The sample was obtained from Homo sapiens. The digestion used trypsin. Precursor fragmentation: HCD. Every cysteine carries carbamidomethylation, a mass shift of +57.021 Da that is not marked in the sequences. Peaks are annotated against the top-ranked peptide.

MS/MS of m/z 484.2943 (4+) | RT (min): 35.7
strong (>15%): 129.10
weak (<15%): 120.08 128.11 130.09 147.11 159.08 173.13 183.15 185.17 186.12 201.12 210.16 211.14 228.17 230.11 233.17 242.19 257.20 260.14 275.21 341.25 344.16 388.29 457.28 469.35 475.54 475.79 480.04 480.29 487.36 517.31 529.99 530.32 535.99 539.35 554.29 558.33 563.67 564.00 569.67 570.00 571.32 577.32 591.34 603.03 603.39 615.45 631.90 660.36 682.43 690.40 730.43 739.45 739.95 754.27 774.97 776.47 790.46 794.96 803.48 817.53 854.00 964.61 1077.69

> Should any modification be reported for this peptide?
No, nothing to report.

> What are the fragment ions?
147.11 y1
275.21 y2
388.29 y3
487.36 y4
615.45 y5
817.53 y7
964.61 y8
1077.69 y9
539.35 y9++
603.39 y10++
631.90 y11++
682.43 y12++
739.45 y13++
774.97 y14++
803.48 y15++
535.99 y15+++
854.00 y16++
569.67 y16+++
228.17 b2
457.28 b5
571.32 b6
660.36 b13++
129.10 y1-H2O
130.09 y1-NH3
257.20 y2-H2O
469.35 y4-H2O
794.96 y15-NH3++
210.16 b2-H2O
211.14 b2-NH3
554.29 b6-NH3
480.04 prec-NH3++++
230.11 int. TGA
341.25 int. KVL
344.16 int. TGAN
120.08 Imm-F
480.29 prec-NH3++++ isotope
570.00 y16+++ isotope
739.95 y13++ isotope

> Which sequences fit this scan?
KVTGANTGKIFAMKVLKK
Assignment confidence: 0.99
Alternative assignments: none in contention

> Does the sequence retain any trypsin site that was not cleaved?
Missed sites: 4, after K1, K9, K14 and K17.